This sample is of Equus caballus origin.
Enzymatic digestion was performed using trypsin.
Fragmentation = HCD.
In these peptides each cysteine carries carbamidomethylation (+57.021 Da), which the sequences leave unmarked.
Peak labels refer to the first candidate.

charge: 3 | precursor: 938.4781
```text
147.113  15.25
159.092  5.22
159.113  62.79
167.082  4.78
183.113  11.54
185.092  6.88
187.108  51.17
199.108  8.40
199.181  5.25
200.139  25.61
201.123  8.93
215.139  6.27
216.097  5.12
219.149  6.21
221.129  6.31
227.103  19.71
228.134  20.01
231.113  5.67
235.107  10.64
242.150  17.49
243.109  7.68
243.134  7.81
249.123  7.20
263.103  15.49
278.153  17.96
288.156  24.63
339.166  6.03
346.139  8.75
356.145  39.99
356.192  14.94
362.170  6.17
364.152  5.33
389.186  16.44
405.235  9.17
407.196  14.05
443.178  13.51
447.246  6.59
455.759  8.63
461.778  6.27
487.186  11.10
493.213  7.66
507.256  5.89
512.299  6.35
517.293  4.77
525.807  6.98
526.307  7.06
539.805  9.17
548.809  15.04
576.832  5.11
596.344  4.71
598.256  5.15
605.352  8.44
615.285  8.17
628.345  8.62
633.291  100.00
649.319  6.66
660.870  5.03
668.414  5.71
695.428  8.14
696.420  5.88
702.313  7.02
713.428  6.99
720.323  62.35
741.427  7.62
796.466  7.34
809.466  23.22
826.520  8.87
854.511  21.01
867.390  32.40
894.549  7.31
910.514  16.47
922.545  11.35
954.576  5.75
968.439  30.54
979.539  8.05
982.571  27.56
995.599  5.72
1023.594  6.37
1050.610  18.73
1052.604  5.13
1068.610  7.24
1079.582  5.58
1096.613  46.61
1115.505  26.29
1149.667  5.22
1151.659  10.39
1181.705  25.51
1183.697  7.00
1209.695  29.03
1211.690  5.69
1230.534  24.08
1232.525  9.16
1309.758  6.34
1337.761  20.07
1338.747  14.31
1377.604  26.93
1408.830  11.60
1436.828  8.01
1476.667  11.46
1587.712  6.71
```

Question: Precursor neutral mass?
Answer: Subtract 1.00728 from the m/z and multiply the result by 3: 2812.412 Da.

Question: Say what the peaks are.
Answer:
* 147.113 = y1 +K
* 278.153 = y2 +M
* 407.196 = y3 +E
* 633.291 = y5 +PE
* 720.323 = y6 +S
* 867.390 = y7 +F
* 968.439 = y8 +T
* 1115.505 = y9 +F
* 1230.534 = y10 +D
* 1377.604 = y11 +F
* 1476.667 = y12 +V
* 187.108 = b2 +SV
* 288.156 = b3 +T
* 628.345 = b6 +PSR
* 741.427 = b7 +I
* 854.511 = b8 +L
* 982.571 = b9 +Q
* 1096.613 = b10 +N
* 548.809 = b10 2+
* 1209.695 = b11 +I
* 605.352 = b11 2+
* 1337.761 = b12 +Q
* 1436.828 = b13 +V
* 389.186 = y3-H2O
* 615.285 = y5-H2O
* 702.313 = y6-H2O
* 1587.712 = y13-NH3
* 1079.582 = b10-NH3
* 539.805 = b10-H2O 2+
* 596.344 = b11-H2O 2+
* 660.870 = b12-NH3 2+
* 159.113 = a2
* 713.428 = a7
* 826.520 = a8
* 954.576 = a9
* 1068.610 = a10
* 1181.705 = a11
* 1309.758 = a12
* 1408.830 = a13
* 167.082 = int. PS-H2O
* 183.113 = int. VT-H2O
* 185.092 = int. PS
* 199.108 = int. TP
* 200.139 = int. NI-CO
* 201.123 = int. VT
* 221.129 = int. FT-CO
* 227.103 = int. PE
* 228.134 = int. NI
* 231.113 = int. FT-H2O
* 235.107 = int. FS
* 242.150 = int. LQ
* 243.109 = int. QN
* 249.123 = int. FT
* 263.103 = int. FD
* 346.139 = int. DFT-H2O
* 356.145 = int. PEE
* 356.192 = int. LQN
* 362.170 = int. VFD
* 364.152 = int. DFT
* 443.178 = int. SPEE
* 487.186 = int. PEEM

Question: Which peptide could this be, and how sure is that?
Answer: SVTPSRILQNIQVFDFTFSPEEMK
Confidence: very strong

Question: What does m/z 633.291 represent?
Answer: At m/z 633.291: y5, corresponding to the last 5 residues (PEEMK), charge 1+.

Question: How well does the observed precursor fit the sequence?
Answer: The error is +0.7 ppm relative to the theoretical m/z of 938.4775.

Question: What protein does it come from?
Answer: Aldo-keto reductase family 1 member A1 (AKR1A1, K9K2L1), residues 263 to 286; the same sequence is also encoded elsewhere (other genes: 1).